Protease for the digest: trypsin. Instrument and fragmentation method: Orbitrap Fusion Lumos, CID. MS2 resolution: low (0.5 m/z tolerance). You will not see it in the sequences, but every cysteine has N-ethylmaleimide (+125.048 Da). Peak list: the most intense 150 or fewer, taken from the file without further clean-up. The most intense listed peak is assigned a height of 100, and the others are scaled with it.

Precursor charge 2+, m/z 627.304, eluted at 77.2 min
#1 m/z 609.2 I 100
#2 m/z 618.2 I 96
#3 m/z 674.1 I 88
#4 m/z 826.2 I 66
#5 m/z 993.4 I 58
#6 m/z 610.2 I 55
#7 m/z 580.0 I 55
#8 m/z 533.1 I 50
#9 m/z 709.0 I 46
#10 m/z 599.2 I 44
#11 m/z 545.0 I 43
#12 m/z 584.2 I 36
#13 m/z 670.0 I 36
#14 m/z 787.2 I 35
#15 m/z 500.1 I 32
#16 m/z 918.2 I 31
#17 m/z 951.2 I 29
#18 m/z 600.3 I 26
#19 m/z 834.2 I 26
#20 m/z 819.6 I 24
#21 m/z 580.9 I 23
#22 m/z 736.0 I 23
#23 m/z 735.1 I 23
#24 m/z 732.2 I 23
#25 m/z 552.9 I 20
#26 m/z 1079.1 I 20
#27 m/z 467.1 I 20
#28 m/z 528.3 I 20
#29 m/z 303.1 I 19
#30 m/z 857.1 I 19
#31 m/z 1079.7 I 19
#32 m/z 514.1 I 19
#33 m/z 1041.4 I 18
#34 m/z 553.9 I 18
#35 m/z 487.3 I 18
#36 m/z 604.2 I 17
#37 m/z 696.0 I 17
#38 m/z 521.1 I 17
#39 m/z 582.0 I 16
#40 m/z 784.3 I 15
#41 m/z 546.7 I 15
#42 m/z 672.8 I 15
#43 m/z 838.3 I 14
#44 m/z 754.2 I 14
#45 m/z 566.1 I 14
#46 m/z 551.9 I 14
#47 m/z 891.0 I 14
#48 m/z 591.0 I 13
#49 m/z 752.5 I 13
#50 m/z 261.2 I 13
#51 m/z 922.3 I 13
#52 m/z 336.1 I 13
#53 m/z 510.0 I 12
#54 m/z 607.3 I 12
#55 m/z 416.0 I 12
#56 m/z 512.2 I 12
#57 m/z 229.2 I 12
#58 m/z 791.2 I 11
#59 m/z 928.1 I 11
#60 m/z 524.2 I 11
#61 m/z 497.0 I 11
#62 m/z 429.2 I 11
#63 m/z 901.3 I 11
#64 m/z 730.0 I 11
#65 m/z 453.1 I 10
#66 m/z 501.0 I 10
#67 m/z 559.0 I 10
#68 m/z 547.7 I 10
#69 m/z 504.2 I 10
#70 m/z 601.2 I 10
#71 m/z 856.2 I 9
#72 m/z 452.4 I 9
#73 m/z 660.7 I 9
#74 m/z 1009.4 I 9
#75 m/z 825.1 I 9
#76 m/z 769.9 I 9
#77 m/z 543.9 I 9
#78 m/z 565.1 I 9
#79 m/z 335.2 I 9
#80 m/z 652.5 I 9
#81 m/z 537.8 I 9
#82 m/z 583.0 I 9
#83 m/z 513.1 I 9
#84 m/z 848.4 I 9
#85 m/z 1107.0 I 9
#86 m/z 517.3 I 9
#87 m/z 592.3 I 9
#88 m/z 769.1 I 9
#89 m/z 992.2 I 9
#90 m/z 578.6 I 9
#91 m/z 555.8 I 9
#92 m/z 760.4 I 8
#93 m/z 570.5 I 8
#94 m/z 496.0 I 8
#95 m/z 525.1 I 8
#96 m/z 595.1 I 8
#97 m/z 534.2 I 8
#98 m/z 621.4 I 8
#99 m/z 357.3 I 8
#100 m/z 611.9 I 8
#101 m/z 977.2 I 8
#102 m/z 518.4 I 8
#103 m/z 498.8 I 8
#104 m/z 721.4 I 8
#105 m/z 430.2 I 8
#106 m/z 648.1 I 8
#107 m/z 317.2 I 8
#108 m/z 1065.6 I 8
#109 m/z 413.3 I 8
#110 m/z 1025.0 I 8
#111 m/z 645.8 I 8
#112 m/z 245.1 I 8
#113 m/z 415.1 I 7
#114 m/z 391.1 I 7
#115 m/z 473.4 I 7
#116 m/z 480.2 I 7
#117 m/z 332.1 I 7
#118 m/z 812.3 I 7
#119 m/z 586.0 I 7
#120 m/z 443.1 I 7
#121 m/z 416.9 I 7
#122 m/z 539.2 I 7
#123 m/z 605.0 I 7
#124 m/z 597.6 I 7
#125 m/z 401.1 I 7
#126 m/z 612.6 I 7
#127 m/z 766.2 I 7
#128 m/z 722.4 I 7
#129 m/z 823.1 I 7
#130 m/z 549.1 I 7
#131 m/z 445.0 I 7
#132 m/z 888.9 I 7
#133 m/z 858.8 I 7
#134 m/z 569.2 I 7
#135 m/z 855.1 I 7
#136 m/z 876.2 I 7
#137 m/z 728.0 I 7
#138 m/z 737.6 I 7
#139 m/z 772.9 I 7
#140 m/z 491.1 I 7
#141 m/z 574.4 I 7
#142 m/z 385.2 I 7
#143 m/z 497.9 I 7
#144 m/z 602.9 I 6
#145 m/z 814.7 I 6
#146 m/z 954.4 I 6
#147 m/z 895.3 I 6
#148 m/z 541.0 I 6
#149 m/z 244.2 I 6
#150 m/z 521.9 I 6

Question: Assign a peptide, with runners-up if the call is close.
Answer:
- GMFMIEELQR (0.99)

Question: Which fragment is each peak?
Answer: 303.1 -> y(2); 416.0 -> y(3); 545.0 -> y(4); 674.1 -> y(5); 787.2 -> y(6); 918.2 -> y(7); 533.1 -> y(8)^2; 599.2 -> y(9)^2; 467.1 -> b(4); 580.0 -> b(5); 709.0 -> b(6); 951.2 -> b(8); 618.2 -> parent-18^2; 580.9 -> b(5) isotope

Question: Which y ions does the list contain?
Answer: y2, y3, y4, y5, y6, y7, y8 and y9.

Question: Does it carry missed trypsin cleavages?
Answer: Count: 0.

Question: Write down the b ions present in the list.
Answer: b4, b5, b6 and b8.